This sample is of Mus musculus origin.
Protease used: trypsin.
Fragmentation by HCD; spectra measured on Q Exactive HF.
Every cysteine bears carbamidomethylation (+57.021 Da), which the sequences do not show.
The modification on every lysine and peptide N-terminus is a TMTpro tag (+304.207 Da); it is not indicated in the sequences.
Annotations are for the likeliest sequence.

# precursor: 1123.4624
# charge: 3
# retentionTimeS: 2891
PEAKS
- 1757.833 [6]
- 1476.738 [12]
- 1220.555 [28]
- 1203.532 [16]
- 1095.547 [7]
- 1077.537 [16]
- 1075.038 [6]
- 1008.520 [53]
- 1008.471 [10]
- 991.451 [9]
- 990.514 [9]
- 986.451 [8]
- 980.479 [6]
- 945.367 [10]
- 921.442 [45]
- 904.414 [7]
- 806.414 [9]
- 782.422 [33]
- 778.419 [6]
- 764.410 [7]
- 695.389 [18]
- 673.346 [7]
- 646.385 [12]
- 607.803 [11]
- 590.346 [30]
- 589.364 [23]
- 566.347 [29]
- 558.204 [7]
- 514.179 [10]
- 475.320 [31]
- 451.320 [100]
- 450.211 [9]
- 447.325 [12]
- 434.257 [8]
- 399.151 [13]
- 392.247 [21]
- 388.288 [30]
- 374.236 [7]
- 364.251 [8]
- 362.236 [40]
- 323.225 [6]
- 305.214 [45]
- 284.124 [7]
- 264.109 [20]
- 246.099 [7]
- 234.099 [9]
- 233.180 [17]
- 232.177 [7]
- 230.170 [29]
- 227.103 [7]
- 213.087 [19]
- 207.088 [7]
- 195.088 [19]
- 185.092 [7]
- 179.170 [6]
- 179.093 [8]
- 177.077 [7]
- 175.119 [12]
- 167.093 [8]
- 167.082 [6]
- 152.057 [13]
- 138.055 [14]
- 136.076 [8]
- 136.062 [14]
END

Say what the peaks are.
m/z 451.320: y1+ +K
m/z 566.347: y2+ +D
m/z 695.389: y3+ +E
m/z 782.422: y4+ +S
m/z 1008.520: y6+ +PE
m/z 362.236: b1+ +G
m/z 475.320: b2+ +L
m/z 589.364: b3+ +N
m/z 646.385: b4+ +G
m/z 806.414: b5+ +C
m/z 921.442: b6+ +D
m/z 1008.471: b7+ +S
m/z 1220.555: b9+ +PD
m/z 764.410: y4-H2O+
m/z 990.514: y6-H2O+
m/z 1077.537: y7-H3PO4+
m/z 607.803: y8-H3PO4++
m/z 904.414: b6-NH3+
m/z 991.451: b7-NH3+
m/z 1203.532: b9-NH3+
m/z 447.325: a2+
m/z 778.419: a5+
m/z 980.479: a7+
m/z 167.082: internal SP-H2O
m/z 167.093: internal GH-CO
m/z 185.092: internal SP
m/z 195.088: internal GH
m/z 213.087: internal PD
m/z 227.103: internal PE
m/z 284.124: internal PDA
m/z 399.151: internal DPDA
m/z 514.179: internal PDADD
m/z 558.204: internal PESED
m/z 305.214: intact tag

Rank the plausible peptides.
{"GLNGCDSPDPDADDS[Phospho]VGHS[Phospho]PESEDK": 0.99}

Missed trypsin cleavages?
The peptide contains none.

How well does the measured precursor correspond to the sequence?
The error is -2.0 ppm, given a calculated m/z of 1123.4647.

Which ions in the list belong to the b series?
b1, b2, b3, b4, b5, b6, b7 and b9.

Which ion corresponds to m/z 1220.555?
Ion: b9+. m/z: 1220.555. Corresponds to the first 9 residues (GLNGCDSPD), charge 1+.